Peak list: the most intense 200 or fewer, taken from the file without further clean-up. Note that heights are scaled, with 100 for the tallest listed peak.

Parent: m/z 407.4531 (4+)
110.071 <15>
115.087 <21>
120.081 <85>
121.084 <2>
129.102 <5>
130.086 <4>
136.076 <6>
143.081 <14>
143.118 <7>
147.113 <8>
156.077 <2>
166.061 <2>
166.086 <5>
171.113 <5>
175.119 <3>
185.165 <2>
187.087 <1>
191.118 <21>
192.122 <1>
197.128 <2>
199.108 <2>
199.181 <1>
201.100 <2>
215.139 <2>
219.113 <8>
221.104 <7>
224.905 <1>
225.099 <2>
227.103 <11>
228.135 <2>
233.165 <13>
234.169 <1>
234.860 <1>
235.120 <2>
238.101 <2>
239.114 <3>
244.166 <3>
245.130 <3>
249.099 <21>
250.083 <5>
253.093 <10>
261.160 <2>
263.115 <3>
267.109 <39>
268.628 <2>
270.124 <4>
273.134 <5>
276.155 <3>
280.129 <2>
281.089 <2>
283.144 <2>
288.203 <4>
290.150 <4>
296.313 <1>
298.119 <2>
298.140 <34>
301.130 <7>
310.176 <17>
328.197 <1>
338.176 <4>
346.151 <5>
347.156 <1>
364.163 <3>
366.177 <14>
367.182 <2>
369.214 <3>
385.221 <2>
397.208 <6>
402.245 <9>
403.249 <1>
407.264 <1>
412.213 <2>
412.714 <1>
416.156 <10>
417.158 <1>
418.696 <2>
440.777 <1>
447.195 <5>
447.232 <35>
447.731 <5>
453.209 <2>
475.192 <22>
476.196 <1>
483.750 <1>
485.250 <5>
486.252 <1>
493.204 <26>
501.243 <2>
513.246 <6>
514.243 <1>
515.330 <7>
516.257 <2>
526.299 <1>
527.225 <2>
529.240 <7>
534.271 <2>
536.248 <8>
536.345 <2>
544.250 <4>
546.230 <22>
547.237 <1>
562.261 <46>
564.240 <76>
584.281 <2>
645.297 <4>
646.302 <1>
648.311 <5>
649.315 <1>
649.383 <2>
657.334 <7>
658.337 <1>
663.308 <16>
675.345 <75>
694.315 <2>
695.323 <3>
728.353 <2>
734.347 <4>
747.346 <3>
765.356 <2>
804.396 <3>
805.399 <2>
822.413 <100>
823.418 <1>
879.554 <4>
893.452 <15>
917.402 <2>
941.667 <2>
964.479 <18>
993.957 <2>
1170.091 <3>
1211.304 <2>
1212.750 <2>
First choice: EHPEAVAAFLDHYK
Posterior probability: 99%
Molecular formula: C75H107N19O22; Theoretical neutral mass: 1625.7838 Da; Precursor error: -0.3 ppm; Intensity explained: 85%; Bonds covered: 12 of 13; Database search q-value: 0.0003; Stretches of unproven order: E1-H2
Identified fragments: {"110.07": "imm(H)", "115.09": "internal AA-CO", "120.08": "imm(F)", "121.08": "imm(F) isotope", "129.10": "y1-H2O", "130.09": "y1-NH3", "136.08": "imm(Y)", "143.08": "internal AA", "143.12": "internal AV-CO", "147.11": "y1", "171.11": "internal AV", "191.12": "internal AF-CO", "192.12": "internal AF-CO isotope", "199.11": "internal PE-CO", "219.11": "internal AF", "225.10": "internal DH-CO", "227.10": "internal PE", "233.17": "internal FL-CO", "234.17": "internal FL-CO isotope", "235.12": "internal HP", "238.10": "b4-H2O++", "239.11": "a2", "249.10": "b2-H2O", "253.09": "internal DH", "261.16": "internal FL", "267.11": "b2", "273.13": "internal HY-CO", "280.13": "internal PEA-H2O", "290.15": "internal AAF", "298.14": "internal PEA", "301.13": "internal HY", "310.18": "y2", "338.18": "y5++", "346.15": "b3-H2O", "347.16": "b3-H2O isotope", "364.16": "b3", "366.18": "internal LDH", "367.18": "internal LDH isotope", "397.21": "internal PEAV", "416.16": "internal DHY", "417.16": "internal DHY isotope", "447.23": "y3", "475.19": "b4-H2O", "476.20": "b4-H2O isotope", "493.20": "b4", "513.25": "internal FLDH", "529.24": "internal LDHY", "536.25": "a5", "544.25": "y4-H2O", "546.23": "b5-H2O", "547.24": "b5-H2O isotope", "562.26": "y4", "564.24": "b5", "645.30": "b6-H2O", "646.30": "b6-H2O isotope", "657.33": "y5-H2O", "658.34": "y5-H2O isotope", "663.31": "b6", "675.35": "y5", "734.35": "b7", "804.40": "y6-H2O", "805.40": "y6-H2O isotope", "822.41": "y6", "823.42": "y6 isotope", "893.45": "y7", "964.48": "y8"}

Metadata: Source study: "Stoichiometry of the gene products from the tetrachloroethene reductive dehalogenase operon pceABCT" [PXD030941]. Enzyme: trypsin. MS/MS acquired on Orbitrap Exploris 480.